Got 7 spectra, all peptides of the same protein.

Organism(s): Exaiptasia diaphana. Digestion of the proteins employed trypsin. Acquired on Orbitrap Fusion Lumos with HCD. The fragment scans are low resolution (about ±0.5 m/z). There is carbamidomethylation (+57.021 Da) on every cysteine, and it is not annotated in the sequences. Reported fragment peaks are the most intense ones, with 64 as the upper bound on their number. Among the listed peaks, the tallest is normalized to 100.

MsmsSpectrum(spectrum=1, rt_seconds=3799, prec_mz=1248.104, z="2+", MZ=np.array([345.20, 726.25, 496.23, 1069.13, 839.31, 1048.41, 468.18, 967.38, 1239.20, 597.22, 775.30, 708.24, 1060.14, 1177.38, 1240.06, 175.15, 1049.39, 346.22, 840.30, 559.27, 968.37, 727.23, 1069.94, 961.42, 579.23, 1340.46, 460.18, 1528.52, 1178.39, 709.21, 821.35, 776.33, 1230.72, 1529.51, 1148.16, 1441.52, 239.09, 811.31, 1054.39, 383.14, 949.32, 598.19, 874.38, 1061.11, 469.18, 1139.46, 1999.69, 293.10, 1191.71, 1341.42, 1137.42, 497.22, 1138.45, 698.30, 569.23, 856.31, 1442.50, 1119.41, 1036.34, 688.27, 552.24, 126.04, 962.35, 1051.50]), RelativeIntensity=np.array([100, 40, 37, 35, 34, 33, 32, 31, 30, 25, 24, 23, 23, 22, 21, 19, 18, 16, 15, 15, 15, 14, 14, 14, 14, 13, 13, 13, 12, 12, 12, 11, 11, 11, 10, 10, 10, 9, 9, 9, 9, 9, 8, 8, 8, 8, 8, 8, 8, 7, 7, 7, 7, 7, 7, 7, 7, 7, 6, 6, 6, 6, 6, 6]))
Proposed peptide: ISSAHTELQSTYESSVSEVDGLR
ID confidence: secure
Fragment annotation: 175.15 -> y1 | 345.20 -> y3 | 460.18 -> y4 | 468.18 -> a5 | 496.23 -> b5 | 497.22 -> b5 isotope | 559.27 -> y5 | 569.23 -> a6 | 579.23 -> b6-H2O | 597.22 -> b6 | 598.19 -> b6 isotope | 688.27 -> y6 | 698.30 -> a7 | 708.24 -> b7-H2O | 709.21 -> b7-H2O isotope | 726.25 -> b7 | 727.23 -> b7 isotope | 775.30 -> y7 | 776.33 -> y7 isotope | 811.31 -> a8 | 821.35 -> b8-H2O | 839.31 -> b8 | 840.30 -> b8 isotope | 856.31 -> y8-H2O | 874.38 -> y8 | 949.32 -> b9-H2O | 961.42 -> y9 | 962.35 -> y9 isotope | 967.38 -> b9 | 968.37 -> b9 isotope | 1036.34 -> b10-H2O | 1048.41 -> y10 | 1049.39 -> y10 isotope | 1054.39 -> b10 | 1060.14 -> y19-H2O++ | 1069.13 -> y19++ | 1137.42 -> b11-H2O | 1148.16 -> y21++ | 1177.38 -> y11 | 1178.39 -> y11 isotope | 1191.71 -> y22++ | 1239.20 -> precursor-H2O++ | 1340.46 -> y12 | 1341.42 -> y12 isotope | 1441.52 -> y13 | 1442.50 -> y13 isotope | 1528.52 -> y14 | 1529.51 -> y14 isotope

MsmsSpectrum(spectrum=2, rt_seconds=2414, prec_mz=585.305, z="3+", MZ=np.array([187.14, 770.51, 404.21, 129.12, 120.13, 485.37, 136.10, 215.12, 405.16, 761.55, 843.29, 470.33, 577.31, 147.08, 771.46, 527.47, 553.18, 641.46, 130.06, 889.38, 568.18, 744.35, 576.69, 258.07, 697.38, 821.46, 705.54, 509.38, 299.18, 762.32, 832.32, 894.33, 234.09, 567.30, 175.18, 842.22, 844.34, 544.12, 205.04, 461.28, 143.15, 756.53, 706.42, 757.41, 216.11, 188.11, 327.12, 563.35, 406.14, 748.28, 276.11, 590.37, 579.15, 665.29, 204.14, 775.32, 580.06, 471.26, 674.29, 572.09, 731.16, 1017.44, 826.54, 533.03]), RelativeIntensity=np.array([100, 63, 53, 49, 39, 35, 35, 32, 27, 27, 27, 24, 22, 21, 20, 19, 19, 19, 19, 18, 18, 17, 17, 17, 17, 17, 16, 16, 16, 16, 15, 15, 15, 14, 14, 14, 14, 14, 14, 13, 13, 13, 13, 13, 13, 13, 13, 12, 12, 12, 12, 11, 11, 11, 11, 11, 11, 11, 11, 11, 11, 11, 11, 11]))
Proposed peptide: TLEETYKNTNVNLSK
ID confidence: secure
Fragment annotation: 129.12 -> y1-H2O | 136.10 -> imm Y | 147.08 -> y1 | 187.14 -> a2 | 215.12 -> b2 | 234.09 -> y2 | 461.28 -> y4 | 509.38 -> y9++ | 641.46 -> y11++ | 674.29 -> y6 | 770.51 -> y13++ | 775.32 -> y7 | 889.38 -> y8 | 1017.44 -> y9

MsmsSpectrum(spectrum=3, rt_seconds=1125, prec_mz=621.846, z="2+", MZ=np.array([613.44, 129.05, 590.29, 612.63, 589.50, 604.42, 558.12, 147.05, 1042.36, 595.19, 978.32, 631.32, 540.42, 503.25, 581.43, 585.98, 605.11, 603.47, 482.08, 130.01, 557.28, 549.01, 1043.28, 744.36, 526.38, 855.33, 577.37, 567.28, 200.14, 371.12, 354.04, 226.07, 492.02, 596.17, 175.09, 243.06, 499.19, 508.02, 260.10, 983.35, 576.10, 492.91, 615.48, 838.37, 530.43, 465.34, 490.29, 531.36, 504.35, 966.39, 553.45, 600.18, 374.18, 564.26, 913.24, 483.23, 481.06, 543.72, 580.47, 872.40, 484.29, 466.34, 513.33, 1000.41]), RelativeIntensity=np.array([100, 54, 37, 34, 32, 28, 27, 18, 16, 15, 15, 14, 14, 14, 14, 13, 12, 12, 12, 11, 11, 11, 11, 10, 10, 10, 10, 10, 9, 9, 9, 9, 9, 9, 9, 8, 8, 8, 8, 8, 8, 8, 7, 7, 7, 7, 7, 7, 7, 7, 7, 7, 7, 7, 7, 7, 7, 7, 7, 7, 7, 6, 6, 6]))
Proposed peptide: QNQQLKDQLK
ID confidence: secure
Fragment annotation: 129.05 -> y1-H2O | 147.05 -> y1 | 226.07 -> b2-NH3 | 243.06 -> b2 | 260.10 -> y2 | 354.04 -> b3-NH3 | 371.12 -> b3 | 481.06 -> b4-H2O | 482.08 -> b4-NH3 | 499.19 -> b4 | 503.25 -> y4 | 549.01 -> y9-H2O++ or b9++ | 595.19 -> b5-NH3 | 612.63 -> precursor-H2O++ | 631.32 -> y5 | 744.36 -> y6 | 838.37 -> b7-NH3 | 855.33 -> b7 | 872.40 -> y7 | 966.39 -> b8-NH3 | 983.35 -> b8 | 1000.41 -> y8

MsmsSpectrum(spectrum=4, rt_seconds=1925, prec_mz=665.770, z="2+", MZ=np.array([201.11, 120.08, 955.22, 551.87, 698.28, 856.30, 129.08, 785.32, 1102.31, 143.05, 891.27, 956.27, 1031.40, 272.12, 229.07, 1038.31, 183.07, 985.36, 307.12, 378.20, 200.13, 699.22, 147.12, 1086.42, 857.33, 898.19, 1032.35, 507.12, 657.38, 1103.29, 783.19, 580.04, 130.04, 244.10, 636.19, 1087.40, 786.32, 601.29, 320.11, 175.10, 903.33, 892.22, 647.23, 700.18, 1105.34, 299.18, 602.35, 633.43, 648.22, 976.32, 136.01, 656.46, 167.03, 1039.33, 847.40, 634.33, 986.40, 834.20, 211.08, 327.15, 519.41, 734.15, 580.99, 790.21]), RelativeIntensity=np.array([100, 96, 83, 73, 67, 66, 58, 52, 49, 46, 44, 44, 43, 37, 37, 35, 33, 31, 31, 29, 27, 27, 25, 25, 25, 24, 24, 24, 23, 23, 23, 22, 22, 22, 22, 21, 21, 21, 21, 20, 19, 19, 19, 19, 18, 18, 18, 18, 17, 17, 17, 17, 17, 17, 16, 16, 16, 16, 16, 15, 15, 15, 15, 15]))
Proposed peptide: EVFGDM(ox)EEACK
ID confidence: secure
Fragment annotation: 120.08 -> imm F | 129.08 -> y1-H2O | 147.12 -> y1 | 201.11 -> a2 | 211.08 -> b2-H2O | 229.07 -> b2 | 307.12 -> y2 | 378.20 -> y3 | 507.12 -> y4 | 551.87 -> y9++ | 601.29 -> y10++ | 636.19 -> y5 | 783.19 -> y6 | 898.19 -> y7 | 955.22 -> y8 | 956.27 -> y8 isotope | 1102.31 -> y9 | 1103.29 -> y9 isotope

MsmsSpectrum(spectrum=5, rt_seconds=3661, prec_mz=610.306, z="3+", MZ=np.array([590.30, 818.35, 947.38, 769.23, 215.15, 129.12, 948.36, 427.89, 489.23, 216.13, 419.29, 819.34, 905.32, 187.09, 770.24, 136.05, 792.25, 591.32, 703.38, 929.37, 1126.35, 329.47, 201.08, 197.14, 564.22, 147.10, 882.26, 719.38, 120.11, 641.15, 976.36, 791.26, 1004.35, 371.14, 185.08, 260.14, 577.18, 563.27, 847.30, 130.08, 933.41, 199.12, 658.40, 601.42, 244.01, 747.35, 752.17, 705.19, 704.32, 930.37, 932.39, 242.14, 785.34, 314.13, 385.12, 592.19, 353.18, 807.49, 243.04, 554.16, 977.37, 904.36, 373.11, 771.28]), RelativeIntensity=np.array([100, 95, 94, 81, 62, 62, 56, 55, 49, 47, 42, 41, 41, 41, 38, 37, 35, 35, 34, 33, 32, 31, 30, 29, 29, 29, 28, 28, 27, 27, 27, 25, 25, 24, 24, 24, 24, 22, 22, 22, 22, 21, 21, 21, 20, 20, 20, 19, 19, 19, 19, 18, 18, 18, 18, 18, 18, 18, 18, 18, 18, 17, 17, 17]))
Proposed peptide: SKYDM(ox)QIEDLTTQLK
ID confidence: secure
Fragment annotation: 129.12 -> y1-H2O | 136.05 -> imm Y | 147.10 -> y1 | 199.12 -> b2-NH3 | 242.14 -> y2-H2O | 260.14 -> y2 | 371.14 -> y3-NH3 | 385.12 -> b6++ | 489.23 -> y4 | 564.22 -> b9++ | 590.30 -> y5 | 591.32 -> y5 isotope | 641.15 -> b5 | 703.38 -> y6 | 704.32 -> y6 isotope | 752.17 -> b6-NH3 | 769.23 -> b6 | 770.24 -> b6 isotope | 785.34 -> b13++ | 807.49 -> y13++ | 818.35 -> y7 | 819.34 -> y7 isotope | 882.26 -> b7 | 947.38 -> y8 | 948.36 -> y8 isotope | 1126.35 -> b9

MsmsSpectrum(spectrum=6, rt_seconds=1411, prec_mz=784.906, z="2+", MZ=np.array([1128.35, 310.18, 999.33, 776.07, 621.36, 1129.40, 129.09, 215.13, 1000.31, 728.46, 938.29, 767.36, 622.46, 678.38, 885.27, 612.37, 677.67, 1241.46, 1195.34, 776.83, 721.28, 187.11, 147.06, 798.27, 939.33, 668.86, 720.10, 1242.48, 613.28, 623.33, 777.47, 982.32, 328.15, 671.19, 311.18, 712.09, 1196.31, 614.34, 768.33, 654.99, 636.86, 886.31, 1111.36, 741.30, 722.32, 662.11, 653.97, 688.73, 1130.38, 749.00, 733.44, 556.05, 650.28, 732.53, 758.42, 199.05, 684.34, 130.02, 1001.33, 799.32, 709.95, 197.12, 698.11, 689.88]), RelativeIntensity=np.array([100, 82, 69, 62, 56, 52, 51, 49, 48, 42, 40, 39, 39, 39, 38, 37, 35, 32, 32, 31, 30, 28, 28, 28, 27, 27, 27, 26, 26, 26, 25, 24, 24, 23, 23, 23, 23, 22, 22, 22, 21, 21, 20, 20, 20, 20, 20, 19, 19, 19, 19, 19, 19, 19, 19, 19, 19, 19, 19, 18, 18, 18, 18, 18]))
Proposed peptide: LTIIENSGEGHRDK
ID confidence: secure
Fragment annotation: 129.09 -> y1-H2O | 147.06 -> y1 | 187.11 -> a2 | 197.12 -> b2-H2O | 215.13 -> b2 | 310.18 -> b3-H2O | 328.15 -> b3 | 612.37 -> y5 or y11-H2O++ | 621.36 -> y11++ | 668.86 -> y12-H2O++ | 677.67 -> y12++ | 684.34 -> b6 | 728.46 -> y13++ | 741.30 -> y6 | 776.07 -> precursor-H2O++ | 798.27 -> y7 | 799.32 -> y7 isotope | 885.27 -> y8 | 886.31 -> y8 isotope | 982.32 -> y9-NH3 | 999.33 -> y9 | 1000.31 -> y9 isotope | 1111.36 -> y10-NH3 | 1128.35 -> y10 | 1129.40 -> y10 isotope | 1241.46 -> y11 | 1242.48 -> y11 isotope

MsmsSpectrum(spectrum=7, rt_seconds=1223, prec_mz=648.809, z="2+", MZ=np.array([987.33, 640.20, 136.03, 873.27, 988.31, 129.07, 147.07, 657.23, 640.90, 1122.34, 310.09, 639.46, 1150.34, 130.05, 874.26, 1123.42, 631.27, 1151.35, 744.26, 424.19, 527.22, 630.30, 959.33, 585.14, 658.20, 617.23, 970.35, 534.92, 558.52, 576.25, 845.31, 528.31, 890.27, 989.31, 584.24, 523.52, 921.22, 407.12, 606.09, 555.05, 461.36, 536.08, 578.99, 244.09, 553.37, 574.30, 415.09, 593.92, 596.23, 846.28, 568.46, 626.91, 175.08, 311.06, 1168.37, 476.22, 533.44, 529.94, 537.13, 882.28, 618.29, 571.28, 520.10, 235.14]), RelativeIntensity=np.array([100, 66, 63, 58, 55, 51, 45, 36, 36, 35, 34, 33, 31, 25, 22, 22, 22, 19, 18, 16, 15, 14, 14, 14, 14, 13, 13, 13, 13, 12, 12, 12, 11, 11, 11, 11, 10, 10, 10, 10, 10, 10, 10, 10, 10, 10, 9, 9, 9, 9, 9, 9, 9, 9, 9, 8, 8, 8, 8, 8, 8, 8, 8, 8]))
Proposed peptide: REELESENYK
ID confidence: secure
Fragment annotation: 129.07 -> a1 | 136.03 -> imm Y | 147.07 -> y1 | 310.09 -> y2 | 407.12 -> y3-NH3 | 415.09 -> b3 | 424.19 -> y3 | 639.46 -> precursor-H2O++ | 640.20 -> y5 | 657.23 -> b5 | 658.20 -> b5 isotope | 744.26 -> b6 | 845.31 -> a7 | 873.27 -> b7 | 874.26 -> b7 isotope | 882.28 -> y7 | 959.33 -> a8 | 970.35 -> b8-NH3 | 987.33 -> b8 | 988.31 -> b8 isotope | 1150.34 -> b9 | 1151.35 -> b9 isotope

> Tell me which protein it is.
Uncharacterized protein (A0A913WWE5).